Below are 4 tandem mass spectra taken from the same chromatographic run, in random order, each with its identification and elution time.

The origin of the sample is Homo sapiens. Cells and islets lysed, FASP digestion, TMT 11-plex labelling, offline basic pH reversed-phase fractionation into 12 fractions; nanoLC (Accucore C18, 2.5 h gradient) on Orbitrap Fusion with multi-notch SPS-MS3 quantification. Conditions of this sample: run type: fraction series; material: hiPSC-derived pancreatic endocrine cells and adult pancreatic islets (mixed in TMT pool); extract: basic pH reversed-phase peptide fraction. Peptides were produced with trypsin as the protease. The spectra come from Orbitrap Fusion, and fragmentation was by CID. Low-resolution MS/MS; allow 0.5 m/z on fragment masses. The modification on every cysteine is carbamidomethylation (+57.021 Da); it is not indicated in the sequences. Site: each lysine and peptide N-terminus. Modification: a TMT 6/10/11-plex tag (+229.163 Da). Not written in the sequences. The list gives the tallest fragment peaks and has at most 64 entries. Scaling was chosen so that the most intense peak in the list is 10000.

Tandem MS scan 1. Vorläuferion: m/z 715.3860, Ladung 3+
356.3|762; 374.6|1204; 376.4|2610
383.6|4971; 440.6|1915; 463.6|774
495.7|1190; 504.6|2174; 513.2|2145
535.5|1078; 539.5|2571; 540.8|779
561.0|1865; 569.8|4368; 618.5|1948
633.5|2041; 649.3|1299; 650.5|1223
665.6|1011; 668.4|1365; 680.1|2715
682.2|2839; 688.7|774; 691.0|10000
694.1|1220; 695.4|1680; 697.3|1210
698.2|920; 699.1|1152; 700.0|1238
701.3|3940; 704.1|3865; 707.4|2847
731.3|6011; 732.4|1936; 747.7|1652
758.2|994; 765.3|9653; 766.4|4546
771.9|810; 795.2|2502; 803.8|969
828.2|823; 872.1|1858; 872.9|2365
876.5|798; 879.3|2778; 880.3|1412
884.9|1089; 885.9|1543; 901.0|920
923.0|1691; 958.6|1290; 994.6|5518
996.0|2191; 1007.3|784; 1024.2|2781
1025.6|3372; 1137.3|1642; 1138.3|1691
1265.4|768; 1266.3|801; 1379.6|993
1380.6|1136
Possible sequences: {"GEWEPPVIQNPEYK": "high, 99%"}
Marked peaks:
| m/z | ion |
|---|---|
| 376.4 | y1 |
| 383.6 | y4²⁺ |
| 513.2 | b7²⁺ |
| 539.5 | y2 |
| 561.0 | y7²⁺ |
| 569.8 | b8²⁺ |
| 633.5 | b9²⁺ |
| 668.4 | y3 |
| 707.4 | y10²⁺ |
| 731.3 | b4 |
| 732.4 | b4 M+1 |
| 765.3 | y4 |
| 766.4 | y4 M+1 |
| 771.9 | y11²⁺ |
| 803.8 | b12²⁺ |
| 828.2 | b5 |
| 879.3 | y5 |
| 880.3 | y5 M+1 |
| 884.9 | b13²⁺ |
| 1007.3 | y6 |
| 1265.4 | b9 |
| 1379.6 | b10 |
Elution time: 126.3 minutes

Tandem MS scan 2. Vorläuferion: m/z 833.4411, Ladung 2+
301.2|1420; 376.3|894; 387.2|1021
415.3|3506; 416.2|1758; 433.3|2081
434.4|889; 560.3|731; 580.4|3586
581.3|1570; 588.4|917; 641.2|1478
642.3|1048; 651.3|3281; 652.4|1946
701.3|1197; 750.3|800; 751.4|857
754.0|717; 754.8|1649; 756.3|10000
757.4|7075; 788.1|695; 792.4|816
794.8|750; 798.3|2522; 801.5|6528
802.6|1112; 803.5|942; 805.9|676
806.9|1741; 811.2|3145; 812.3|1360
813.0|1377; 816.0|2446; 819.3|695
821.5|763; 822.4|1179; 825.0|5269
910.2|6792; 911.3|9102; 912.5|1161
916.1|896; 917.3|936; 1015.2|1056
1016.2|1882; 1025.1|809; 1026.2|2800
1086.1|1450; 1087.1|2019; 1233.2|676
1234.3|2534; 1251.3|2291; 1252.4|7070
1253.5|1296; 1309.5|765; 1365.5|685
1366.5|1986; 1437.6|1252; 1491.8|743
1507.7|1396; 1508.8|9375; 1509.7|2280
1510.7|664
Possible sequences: {"ANPEDCVAFGK": "high, 99%"}
Marked peaks:
| m/z | ion |
|---|---|
| 301.2 | b1 |
| 376.3 | y1 |
| 387.2 | a2 |
| 415.3 | b2 |
| 433.3 | y2 |
| 580.4 | y3 |
| 581.3 | y3 M+1 |
| 641.2 | b4 |
| 651.3 | y4 |
| 750.3 | y5 |
| 756.3 | b5 |
| 910.2 | y6 |
| 916.1 | b6 |
| 1015.2 | b7 |
| 1251.3 | y9 |
| 1365.5 | y10 |
Elution time: 71.0 minutes

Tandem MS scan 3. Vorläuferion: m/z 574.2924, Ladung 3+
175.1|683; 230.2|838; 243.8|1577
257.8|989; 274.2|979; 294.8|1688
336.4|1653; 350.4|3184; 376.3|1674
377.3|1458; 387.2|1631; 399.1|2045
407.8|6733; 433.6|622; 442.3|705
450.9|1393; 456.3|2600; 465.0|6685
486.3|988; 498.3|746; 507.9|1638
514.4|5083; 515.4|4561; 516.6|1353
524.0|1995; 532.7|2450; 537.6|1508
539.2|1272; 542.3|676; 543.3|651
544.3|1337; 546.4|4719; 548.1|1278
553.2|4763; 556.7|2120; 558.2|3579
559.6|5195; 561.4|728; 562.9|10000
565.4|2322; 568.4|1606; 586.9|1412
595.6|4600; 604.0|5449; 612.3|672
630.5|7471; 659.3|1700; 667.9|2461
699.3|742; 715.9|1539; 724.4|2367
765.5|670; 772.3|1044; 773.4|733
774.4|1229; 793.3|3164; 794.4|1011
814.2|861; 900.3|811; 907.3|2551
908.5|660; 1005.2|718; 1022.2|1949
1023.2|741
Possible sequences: {"FHGQDNYDQLVR": "high, 99%"}
Marked peaks:
| m/z | ion |
|---|---|
| 175.1 | y1 |
| 257.8 | b2²⁺ |
| 274.2 | y2 |
| 350.4 | b4²⁺ |
| 387.2 | y3 |
| 407.8 | b5²⁺ |
| 465.0 | b6²⁺ |
| 486.3 | a2 |
| 498.3 | y4-NH3 |
| 514.4 | b2 |
| 546.4 | b7²⁺ |
| 553.2 | b3-H2O |
| 568.4 | p-H2O³⁺ |
| 604.0 | b8²⁺ |
| 612.3 | y5-H2O |
| 630.5 | y5 |
| 667.9 | b9²⁺ |
| 699.3 | b4 |
| 724.4 | b10²⁺ |
| 774.4 | b11²⁺ |
| 793.3 | y6 |
| 794.4 | y6 M+1 |
| 814.2 | b5 |
| 907.3 | y7 |
| 908.5 | y7 M+1 |
Elution time: 52.8 minutes

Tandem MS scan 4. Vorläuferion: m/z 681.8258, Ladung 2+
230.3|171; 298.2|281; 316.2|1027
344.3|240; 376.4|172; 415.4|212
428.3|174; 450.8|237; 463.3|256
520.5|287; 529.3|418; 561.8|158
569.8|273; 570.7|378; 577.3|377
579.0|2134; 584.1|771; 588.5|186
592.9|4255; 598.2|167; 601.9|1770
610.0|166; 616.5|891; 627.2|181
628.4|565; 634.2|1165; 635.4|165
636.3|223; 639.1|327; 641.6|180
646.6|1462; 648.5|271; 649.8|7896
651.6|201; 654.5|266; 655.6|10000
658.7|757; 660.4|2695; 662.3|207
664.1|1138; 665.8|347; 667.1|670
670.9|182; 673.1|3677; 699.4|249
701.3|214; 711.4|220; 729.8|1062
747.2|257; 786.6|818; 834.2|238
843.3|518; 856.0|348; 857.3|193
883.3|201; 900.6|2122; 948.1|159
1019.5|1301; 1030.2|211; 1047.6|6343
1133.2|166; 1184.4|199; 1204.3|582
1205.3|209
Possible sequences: {"NANSLGGGFHC": "high, 99%"}
Marked peaks:
| m/z | ion |
|---|---|
| 298.2 | y2-H2O |
| 316.2 | y2 or a1 |
| 344.3 | b1 |
| 415.4 | b2 |
| 463.3 | y3 |
| 520.5 | y4 |
| 529.3 | b3 |
| 577.3 | y5 |
| 592.9 | b10²⁺ |
| 616.5 | b4 |
| 634.2 | y6 |
| 635.4 | y6 M+1 |
| 673.1 | p-H2O²⁺ |
| 711.4 | b5-H2O |
| 729.8 | b5 |
| 786.6 | b6 |
| 900.6 | b8 |
| 1019.5 | y10 |
| 1047.6 | b9 |
Elution time: 41.9 minutes